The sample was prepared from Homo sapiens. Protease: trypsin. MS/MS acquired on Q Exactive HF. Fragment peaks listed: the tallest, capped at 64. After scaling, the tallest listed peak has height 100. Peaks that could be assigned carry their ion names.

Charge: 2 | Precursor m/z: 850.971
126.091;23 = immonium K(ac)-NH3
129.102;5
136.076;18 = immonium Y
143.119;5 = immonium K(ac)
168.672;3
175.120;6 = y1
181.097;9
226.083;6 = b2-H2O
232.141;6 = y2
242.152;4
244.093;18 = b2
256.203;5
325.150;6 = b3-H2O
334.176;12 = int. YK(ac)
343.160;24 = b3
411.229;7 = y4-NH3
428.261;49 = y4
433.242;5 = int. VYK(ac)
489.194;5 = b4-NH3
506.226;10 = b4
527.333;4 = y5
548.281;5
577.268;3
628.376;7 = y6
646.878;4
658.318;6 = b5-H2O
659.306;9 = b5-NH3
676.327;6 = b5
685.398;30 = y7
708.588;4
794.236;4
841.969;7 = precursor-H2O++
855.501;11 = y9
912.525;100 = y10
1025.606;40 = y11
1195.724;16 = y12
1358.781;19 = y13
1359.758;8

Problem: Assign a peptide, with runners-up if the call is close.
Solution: QDVYK(ac)IGGIGTVPVGR, 99%

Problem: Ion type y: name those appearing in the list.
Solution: y1, y2, y4, y5, y6, y7, y9, y10, y11, y12 and y13.